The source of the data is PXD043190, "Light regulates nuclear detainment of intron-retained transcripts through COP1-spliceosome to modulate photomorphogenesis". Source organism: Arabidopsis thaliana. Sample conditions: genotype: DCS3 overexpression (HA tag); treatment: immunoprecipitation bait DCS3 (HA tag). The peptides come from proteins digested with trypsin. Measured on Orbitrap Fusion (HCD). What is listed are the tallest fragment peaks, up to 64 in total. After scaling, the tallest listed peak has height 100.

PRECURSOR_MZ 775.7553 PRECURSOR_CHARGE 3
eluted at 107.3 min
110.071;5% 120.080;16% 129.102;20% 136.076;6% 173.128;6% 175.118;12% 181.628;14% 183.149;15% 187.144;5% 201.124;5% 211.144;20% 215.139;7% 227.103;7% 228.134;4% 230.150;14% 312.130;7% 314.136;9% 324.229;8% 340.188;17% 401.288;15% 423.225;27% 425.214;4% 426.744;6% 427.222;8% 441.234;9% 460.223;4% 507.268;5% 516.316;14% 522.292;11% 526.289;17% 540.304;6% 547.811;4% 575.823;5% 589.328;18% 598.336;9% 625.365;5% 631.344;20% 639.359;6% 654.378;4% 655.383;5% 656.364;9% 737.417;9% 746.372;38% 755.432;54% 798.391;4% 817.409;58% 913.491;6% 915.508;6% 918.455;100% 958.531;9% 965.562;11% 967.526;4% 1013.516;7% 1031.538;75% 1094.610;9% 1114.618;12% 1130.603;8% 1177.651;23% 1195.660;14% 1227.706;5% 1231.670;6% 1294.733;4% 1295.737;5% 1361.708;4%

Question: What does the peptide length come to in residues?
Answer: 21 amino acid residues.

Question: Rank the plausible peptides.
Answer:
1. TKPESIVPLETVLTADDDIIR [confident]

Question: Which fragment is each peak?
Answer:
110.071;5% [?] 120.080;16% [?] 129.102;20% [?] 136.076;6% [?] 173.128;6% [int. SI-CO] 175.118;12% [y1] 181.628;14% [?] 183.149;15% [int. PL-CO] 187.144;5% [int. LT-CO] 201.124;5% [int. SI] 211.144;20% [int. PL] 215.139;7% [int. LT] 227.103;7% [int. PE] 228.134;4% [?] 230.150;14% [b2] 312.130;7% [?] 314.136;9% [int. PES] 324.229;8% [?] 340.188;17% [int. PLE] 401.288;15% [y3] 423.225;27% [?] 425.214;4% [?] 426.744;6% [b8++] 427.222;8% [int. PESI] 441.234;9% [int. PLET] 460.223;4% [?] 507.268;5% [y9-H2O++] 516.316;14% [y4] 522.292;11% [?] 526.289;17% [int. PESIV] 540.304;6% [int. PLETV] 547.811;4% [b10++] 575.823;5% [?] 589.328;18% [b11-H2O++] 598.336;9% [b11++] 625.365;5% [?] 631.344;20% [y5] 639.359;6% [b12-NH3++] 654.378;4% [?] 655.383;5% [?] 656.364;9% [b6] 737.417;9% [b7-H2O] 746.372;38% [y6] 755.432;54% [b7] 798.391;4% [?] 817.409;58% [y7] 913.491;6% [?] 915.508;6% [?] 918.455;100% [y8] 958.531;9% [?] 965.562;11% [b9] 967.526;4% [?] 1013.516;7% [?] 1031.538;75% [y9] 1094.610;9% [b10] 1114.618;12% [?] 1130.603;8% [y10] 1177.651;23% [b11-H2O] 1195.660;14% [b11] 1227.706;5% [?] 1231.670;6% [y11] 1294.733;4% [b12] 1295.737;5% [b12 13C] 1361.708;4% [?]

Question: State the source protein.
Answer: Small ribosomal subunit protein bS6c (RPS6, Q8VY91), residues 175 to 195 (not unique: other genes encoding it, 1).

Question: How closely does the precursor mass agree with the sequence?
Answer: The calculated value is m/z 775.7564, and the resulting error is -1.5 ppm.

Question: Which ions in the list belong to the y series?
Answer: y1, y3, y4, y5, y6, y7, y8, y9, y10 and y11.